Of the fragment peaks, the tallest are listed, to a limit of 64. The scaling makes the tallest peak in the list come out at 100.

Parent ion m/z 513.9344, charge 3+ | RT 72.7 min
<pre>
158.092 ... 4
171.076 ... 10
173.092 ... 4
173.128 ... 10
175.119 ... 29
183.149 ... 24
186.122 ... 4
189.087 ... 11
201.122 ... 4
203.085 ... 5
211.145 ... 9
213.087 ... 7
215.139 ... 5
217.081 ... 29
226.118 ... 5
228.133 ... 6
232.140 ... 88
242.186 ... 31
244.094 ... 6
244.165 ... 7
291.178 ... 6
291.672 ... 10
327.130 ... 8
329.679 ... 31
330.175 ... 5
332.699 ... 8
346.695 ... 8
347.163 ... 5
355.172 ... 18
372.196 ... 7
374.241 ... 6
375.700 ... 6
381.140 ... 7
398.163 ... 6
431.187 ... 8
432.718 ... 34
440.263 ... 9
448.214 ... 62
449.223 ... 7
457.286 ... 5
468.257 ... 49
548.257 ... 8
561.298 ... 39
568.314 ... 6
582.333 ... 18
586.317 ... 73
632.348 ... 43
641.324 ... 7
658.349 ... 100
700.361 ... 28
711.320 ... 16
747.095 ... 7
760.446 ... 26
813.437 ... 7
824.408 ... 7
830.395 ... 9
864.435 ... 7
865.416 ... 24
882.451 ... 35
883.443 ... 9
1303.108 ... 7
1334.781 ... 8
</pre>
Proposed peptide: QSRLPQGDPITDGR (prob. 99%)
Elemental formula: C63H106N22O23
Theoretical neutral mass: 1538.7801 Da
Share of listed intensity explained: 61%
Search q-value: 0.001
Explained peaks:
158.092  y1-NH3
175.119  y1
183.149  LP-CO internal
189.087  TD-CO internal
211.145  LP internal
213.087  DP internal
215.139  IT internal
217.081  TD internal
226.118  PQ internal
232.140  y2
291.672  b5²⁺
329.679  y6²⁺
346.695  b6-H2O²⁺
347.163  y3
355.172  b3-NH3
372.196  b3
375.700  b7-NH3²⁺
398.163  PQGD internal
431.187  y4-NH3
432.718  b8-H2O²⁺
448.214  y4
468.257  b4-NH3
561.298  y5
582.333  b5
641.324  y6-NH3
658.349  y6
830.395  y8
864.435  b8-H2O
865.416  b8-NH3

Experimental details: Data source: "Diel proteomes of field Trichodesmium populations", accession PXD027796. The sample: organism: Trichodesmium; material: colonies of mixed morphology; setting: open ocean surface, subtropical Atlantic; extract: SDS protein extract, tryptic digest. Proteins were cut into peptides with trypsin. These spectra were measured on Q Exactive HF.